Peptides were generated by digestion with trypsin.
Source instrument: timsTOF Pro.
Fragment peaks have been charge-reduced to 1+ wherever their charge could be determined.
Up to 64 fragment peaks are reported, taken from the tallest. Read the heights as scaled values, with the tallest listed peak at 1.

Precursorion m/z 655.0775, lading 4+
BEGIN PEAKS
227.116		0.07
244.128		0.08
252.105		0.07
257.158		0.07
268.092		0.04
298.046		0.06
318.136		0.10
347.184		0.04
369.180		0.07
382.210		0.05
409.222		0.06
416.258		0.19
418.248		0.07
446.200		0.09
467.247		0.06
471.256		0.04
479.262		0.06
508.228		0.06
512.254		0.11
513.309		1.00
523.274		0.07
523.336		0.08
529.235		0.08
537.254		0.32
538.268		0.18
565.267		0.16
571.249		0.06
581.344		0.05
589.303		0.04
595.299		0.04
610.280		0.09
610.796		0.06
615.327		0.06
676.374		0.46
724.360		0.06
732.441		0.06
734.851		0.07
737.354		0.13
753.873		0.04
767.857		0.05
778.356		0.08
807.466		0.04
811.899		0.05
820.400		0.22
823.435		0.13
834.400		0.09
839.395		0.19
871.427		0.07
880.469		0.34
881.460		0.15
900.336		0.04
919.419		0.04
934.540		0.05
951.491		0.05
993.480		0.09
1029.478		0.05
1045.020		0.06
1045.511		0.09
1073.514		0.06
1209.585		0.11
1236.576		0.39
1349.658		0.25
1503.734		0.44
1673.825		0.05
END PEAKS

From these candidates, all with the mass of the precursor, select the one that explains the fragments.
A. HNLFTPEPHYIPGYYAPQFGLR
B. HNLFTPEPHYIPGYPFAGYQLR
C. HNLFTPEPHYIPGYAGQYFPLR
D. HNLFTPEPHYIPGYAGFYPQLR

Candidate D, HNLFTPEPHYIPGYAGFYPQLR.

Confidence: near certain, 99%
Assigned peaks: 252.105 -> b2; 257.158 -> y4^2; 347.184 -> b3-H2O; 416.258 -> y3; 446.200 -> int PGYAG; 512.254 -> b4; 513.309 -> y4; 537.254 -> b9^2; 595.299 -> b5-H2O; 610.280 -> b10-NH3^2; 676.374 -> y5; 737.354 -> int PEPHYI; 823.435 -> y6; 839.395 -> b7; 880.469 -> y7; 919.419 -> b8-NH3; 951.491 -> y8; 1045.020 -> y18-NH3^2; 1045.511 -> a9; 1073.514 -> b9; 1236.576 -> b10; 1349.658 -> b11; 1503.734 -> b13